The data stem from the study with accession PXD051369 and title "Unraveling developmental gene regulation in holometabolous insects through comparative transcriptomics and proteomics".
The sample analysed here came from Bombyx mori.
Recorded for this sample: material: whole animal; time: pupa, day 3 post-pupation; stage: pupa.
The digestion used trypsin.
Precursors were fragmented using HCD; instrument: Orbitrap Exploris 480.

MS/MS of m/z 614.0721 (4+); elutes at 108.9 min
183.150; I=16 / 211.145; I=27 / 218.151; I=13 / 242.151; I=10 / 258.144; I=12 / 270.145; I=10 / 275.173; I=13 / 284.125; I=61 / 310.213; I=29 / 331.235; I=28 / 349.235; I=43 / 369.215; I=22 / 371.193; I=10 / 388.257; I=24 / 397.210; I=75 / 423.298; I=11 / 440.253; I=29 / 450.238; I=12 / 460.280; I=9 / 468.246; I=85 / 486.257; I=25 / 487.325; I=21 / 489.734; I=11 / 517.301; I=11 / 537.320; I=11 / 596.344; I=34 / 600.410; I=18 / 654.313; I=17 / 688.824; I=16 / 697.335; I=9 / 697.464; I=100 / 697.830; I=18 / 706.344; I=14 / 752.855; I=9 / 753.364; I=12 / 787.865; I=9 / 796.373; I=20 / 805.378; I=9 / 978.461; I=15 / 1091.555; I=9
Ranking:
  [Acetyl]-LNTFHWHITDSQSFPLVLQK [probable]
Modifications: acetylation on the N-terminus; Molecular formula: C115H169N29O31; Monoisotopic mass: 2452.2539 Da; Intensity explained: 50%; Bonds covered: 12 of 19; Stretches of unproven order: L1-N2, F4-H7, T9-D10, Q12-S13, Q19-K20
Fragment ions: 697.46 y6, 349.24 y6++, 310.21 PLV internal, 211.15 PL internal, 388.26 y3, 487.33 y4, 796.37 b13-H2O++, 697.83 b11++, 600.41 y5, 654.31 b10++, 688.82 b11-H2O++, 183.15 PL-CO internal, 978.46 b7, 275.17 y2, 258.14 y2-NH3, 489.73 b7++, 423.30 PLVL internal, 270.15 b2, 371.19 b3, 242.15 a2, 1091.56 b8, 805.38 b13++, 752.86 b12-H2O++